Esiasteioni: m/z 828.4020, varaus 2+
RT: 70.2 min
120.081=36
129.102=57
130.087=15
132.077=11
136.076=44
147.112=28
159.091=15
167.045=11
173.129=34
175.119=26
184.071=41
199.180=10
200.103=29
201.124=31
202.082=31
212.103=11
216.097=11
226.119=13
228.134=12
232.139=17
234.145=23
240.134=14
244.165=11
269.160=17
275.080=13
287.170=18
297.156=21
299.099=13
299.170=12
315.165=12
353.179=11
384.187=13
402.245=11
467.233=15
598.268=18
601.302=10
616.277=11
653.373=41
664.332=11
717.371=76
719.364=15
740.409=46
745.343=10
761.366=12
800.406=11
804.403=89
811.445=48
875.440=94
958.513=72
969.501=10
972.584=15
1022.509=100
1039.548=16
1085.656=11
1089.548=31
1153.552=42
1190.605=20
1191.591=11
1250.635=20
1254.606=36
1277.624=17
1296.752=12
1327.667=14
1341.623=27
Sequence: GGSLSTMFASPAM[+15.9949]GLGR
Match confidence: good
Modified residues: oxidation on M13
Molecular formula: C69H114N20O23S2
Intensity explained: 64%
Bonds covered: 11 of 16
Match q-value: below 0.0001
Protein's organism: Nasonia vitripennis
Observed mass: 1654.789 Da
Order not fixed by the main ion series: G1-S3, P11-M13, G14-L15
Peak assignments: 120.081 (imm F) | 173.129 (int. SL-28) | 175.119 (y(1)) | 184.071 (b(3)-18) | 201.124 (int. SL) | 202.082 (b(3)) | 228.134 (int. GLG) | 232.139 (y(2)) | 287.170 (a(4)) | 297.156 (b(4)-18) | 315.165 (b(4)) | 384.187 (b(5)-18) | 402.245 (y(4)) | 616.277 (b(7)-18) | 653.373 (y(7)-64) | 717.371 (y(7)) | 740.409 (y(8)-64) | 804.403 (y(8)) | 811.445 (y(9)-64) | 875.440 (y(9)) | 958.513 (y(10)-64) | 1022.509 (y(10)) | 1089.548 (y(11)-64) | 1153.552 (y(11)) | 1190.605 (y(12)-64) | 1254.606 (y(12)) | 1277.624 (y(13)-64) | 1341.623 (y(13))

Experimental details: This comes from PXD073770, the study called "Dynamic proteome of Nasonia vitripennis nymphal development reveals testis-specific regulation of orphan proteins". Taxon: Nasonia vitripennis. Tissues crushed in liquid nitrogen, lysed in PBS with 0.1% SDS and protease inhibitors; 15 µg short-run SDS-PAGE, single band in-gel reduced, alkylated, trypsin-digested; label-free nanoLC-MS/MS on Q Exactive HF. Peptides were produced with trypsin as the protease. Data were collected on Q Exactive HF.